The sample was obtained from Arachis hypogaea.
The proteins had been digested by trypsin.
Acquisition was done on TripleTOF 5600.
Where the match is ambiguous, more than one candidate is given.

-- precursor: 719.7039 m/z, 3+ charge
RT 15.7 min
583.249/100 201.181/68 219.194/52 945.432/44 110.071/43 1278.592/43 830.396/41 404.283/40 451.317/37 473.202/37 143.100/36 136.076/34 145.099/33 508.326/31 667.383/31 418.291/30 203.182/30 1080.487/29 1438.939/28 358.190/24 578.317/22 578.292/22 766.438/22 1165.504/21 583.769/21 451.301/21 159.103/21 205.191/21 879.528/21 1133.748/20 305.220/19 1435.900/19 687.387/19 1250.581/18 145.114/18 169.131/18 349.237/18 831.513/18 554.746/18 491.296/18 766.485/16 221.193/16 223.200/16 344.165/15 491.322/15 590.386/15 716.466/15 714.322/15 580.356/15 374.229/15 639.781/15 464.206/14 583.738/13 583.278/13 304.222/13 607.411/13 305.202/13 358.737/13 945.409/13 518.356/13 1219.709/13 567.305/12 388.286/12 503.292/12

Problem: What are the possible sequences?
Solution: (+304.21)-SEGHDDYGLLVSEK(+304.21) (prob. 99%)

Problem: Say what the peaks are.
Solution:
m/z 451.317: y1 +K(+304.21)
m/z 580.356: y2 +E
m/z 667.383: y3 +S
m/z 879.528: y5 +LV
m/z 578.317: b3 +(+304.21)-SEG
m/z 358.190: b4²⁺ +H
m/z 830.396: b5 +D
m/z 945.432: b6 +D
m/z 554.746: b7²⁺ +Y
m/z 1165.504: b8 +G
m/z 583.249: b8²⁺
m/z 1278.592: b9 +L
m/z 464.206: b6-H2O²⁺
m/z 110.071: H immonium
m/z 136.076: Y immonium

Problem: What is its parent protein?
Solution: Calnexin homolog (Ahy_A03g012328, A0A445DT36), residues 70 to 83; number of other genes with the same peptide: 3.

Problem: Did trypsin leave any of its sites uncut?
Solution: The peptide contains none.

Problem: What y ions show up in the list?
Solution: y1, y2, y3 and y5.

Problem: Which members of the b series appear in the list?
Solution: b3, b4, b5, b6, b7, b8 and b9.